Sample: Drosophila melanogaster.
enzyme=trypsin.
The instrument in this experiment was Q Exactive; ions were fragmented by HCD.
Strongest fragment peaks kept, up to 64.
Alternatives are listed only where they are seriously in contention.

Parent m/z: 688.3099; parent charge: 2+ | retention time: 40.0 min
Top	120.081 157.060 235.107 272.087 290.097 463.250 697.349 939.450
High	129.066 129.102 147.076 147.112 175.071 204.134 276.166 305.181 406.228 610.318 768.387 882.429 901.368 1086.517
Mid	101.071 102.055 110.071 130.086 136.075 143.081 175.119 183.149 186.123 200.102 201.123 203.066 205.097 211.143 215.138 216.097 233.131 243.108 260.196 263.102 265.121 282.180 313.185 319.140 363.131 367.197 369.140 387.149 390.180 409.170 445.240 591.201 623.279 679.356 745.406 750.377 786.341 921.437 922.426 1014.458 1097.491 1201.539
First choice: SSDFGNASFGTTGK (99%)
PTMs: none; Chemical formula: C58H86N16O23; Monoisotopic mass: 1374.6052 Da; Share of listed intensity explained: 74%; Protein: Epidermal growth factor receptor pathway substrate clone 15, isoform A (Eps-15, Q9W111); Protein positions: 1194-1207; Observed mass: 1374.605 Da; Peptide ends: one end was not made by the enzyme
Fragment ions: 147.112 y1; 204.134 y2; 305.181 y3; 406.228 y4; 463.250 y5; 610.318 y6; 697.349 y7; 768.387 y8; 882.429 y9; 939.450 y10; 1086.517 y11; 1201.539 y12; 175.071 b2; 290.097 b3; 129.102 y1-H2O; 130.086 y1-NH3; 186.123 y2-H2O; 445.240 y5-H2O; 750.377 y8-H2O; 921.437 y10-H2O; 922.426 y10-NH3; 157.060 b2-H2O; 272.087 b3-H2O; 591.201 b6-NH3; 147.076 a2; 203.066 internal SD; 205.097 internal FG; 235.107 internal SF; 243.108 internal GNA; 263.102 internal DF; 319.140 internal FGN; 120.081 imm(F)